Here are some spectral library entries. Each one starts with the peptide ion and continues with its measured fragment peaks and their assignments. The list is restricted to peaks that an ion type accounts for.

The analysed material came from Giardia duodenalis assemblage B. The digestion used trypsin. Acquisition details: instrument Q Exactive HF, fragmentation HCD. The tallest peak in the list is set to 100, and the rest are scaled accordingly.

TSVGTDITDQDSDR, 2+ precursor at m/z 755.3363
1321.581(12) (y12)
1222.516(94) (y11)
1205.493(6) (y11-17)
1204.507(15) (y11-18)
1165.494(32) (y10)
1064.448(46) (y9)
949.421(43) (y8)
836.337(100) (y7)
735.289(36) (y6)
661.300(4) (y12^2)
656.331(4) (b7-18)
652.290(9) (y12-18^2)
620.262(36) (y5)
602.750(8) (y11-18^2)
561.253(7) (b6)
543.245(5) (b6-18)
492.204(11) (y4)
428.213(8) (b5-18)
377.178(26) (y3)
373.170(12) (int VGTD)
345.177(8) (b4)
327.166(6) (b4-18)
274.104(9) (int GTD)
270.144(44) (b3-18)
258.143(4) (int VGT)
256.092(8) (int GTD-18)
240.132(4) (int VGT-18)
189.087(43) (b2)
187.107(7) (int SV)
175.119(39) (y1)
171.077(23) (b2-18)
161.092(25) (a2)
159.112(9) (int SV-28)
159.076(6) (int GT)
158.092(5) (y1-17)
157.097(6) (int VG)
129.102(15) (int VG-28)
112.087(4) (imm R-17)
Estimated confidence: 99%

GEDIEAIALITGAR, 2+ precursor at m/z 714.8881
1014.594(79) (y10)
885.551(68) (y9)
814.516(51) (y8)
701.430(100) (y7)
630.393(38) (y6)
615.267(14) (b6)
517.309(30) (y5)
415.182(12) (b4)
404.224(26) (y4)
303.177(19) (y3)
302.097(81) (b3)
272.163(11) (int ITG)
187.071(35) (b2)
175.119(28) (y1)
159.076(16) (a2)
102.055(10) (imm E)
Estimated confidence: 99%

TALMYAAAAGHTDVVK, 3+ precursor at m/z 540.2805
1202.611(11) (y12)
1039.556(19) (y11)
968.513(20) (y10)
897.481(22) (y9)
826.441(23) (y8)
755.405(30) (y7)
698.376(9) (y6)
601.810(5) (y12^2)
561.325(9) (y5)
479.233(5) (int ALMY)
460.276(4) (y4)
437.186(4) (int MYAA)
408.195(7) (int LMY)
377.182(7) (int YAAA)
366.148(13) (int MYA)
345.249(6) (y3)
306.145(15) (int YAA)
295.111(11) (int MY)
286.176(24) (b3)
268.165(5) (b3-18)
267.116(25) (int MY-28)
246.180(7) (y2)
245.132(18) (int LM)
235.107(20) (int YA)
217.137(31) (int LM-28)
214.118(6) (int AAA)
207.113(25) (int YA-28)
185.128(6) (int AL)
173.092(82) (b2)
157.134(7) (int AL-28)
147.113(24) (y1)
145.097(100) (a2)
143.081(5) (int AA)
136.076(28) (imm Y)
130.086(11) (y1-17)
129.102(13) (y1-18)
129.066(3) (int AG)
115.087(4) (int AA-28)
Estimated confidence: 99%

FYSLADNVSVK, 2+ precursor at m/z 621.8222
932.504(55) (y9)
914.495(3) (y9-18)
845.471(14) (y8)
732.388(34) (y7)
661.351(11) (y6)
546.321(10) (y5)
432.281(5) (y4)
400.180(4) (int ADNV)
398.170(12) (b3)
380.161(13) (b3-18)
333.212(15) (y3)
329.146(2) (int DNV)
311.138(24) (b2)
301.114(4) (int ADN)
283.144(100) (a2)
272.159(2) (int SLA)
251.103(6) (int YS)
246.182(3) (y2)
223.109(2) (int YS-28)
201.123(5) (int SL)
183.112(2) (int SL-18)
173.128(9) (int SL-28)
147.113(9) (y1)
136.076(83) (imm Y)
130.086(3) (y1-17)
129.102(4) (y1-18)
120.081(84) (imm F)
86.097(8) (imm L/I)
Estimated confidence: 99%